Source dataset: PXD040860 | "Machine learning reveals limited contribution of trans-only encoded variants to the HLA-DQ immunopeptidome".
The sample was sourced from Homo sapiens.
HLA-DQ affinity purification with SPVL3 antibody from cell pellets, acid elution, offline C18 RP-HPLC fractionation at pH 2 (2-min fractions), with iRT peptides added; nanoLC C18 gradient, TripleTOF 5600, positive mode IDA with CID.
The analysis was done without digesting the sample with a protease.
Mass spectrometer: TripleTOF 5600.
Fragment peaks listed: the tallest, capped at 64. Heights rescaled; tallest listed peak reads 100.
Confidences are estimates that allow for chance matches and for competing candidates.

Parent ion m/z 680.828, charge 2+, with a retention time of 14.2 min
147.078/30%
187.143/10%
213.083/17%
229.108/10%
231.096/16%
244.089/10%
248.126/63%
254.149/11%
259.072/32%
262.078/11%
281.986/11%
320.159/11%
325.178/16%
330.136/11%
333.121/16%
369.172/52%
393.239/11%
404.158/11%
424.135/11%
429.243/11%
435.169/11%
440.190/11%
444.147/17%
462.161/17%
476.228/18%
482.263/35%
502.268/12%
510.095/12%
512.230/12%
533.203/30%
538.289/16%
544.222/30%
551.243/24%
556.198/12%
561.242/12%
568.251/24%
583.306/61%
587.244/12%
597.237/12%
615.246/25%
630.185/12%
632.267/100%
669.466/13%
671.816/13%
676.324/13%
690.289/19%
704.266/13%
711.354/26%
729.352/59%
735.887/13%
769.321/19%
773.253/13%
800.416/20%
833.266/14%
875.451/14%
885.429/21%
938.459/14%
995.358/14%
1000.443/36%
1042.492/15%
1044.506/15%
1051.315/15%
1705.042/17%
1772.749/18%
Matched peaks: 147.078 [y1+], 248.126 [y2+], 476.228 [y4+], 800.416 [y8+], 561.242 [b5+], 632.267 [b6+], 885.429 [b9+], 1000.443 [b10+], 231.096 [y2-NH3+], 711.354 [y7-H2O+], 615.246 [b6-NH3+], 769.321 [b8-NH3+], 671.816 [precursor-H2O++], 254.149 [internal PGV], 482.263 [internal PGVDL]
ID: VEM(+15.99)NAAPGVDLTQ
Estimated probability: 90%
Modifications: oxidation on M3 | Theoretical neutral mass: 1359.6340 Da | Share of listed intensity explained: 34% | Cleavages seen: 6 of 12 | Protein match: Keratin, type I cytoskeletal 10 (KRT10, P13645) | Measured neutral mass: 1359.641 Da | Stretches of unproven order: V1-A5, P7-V9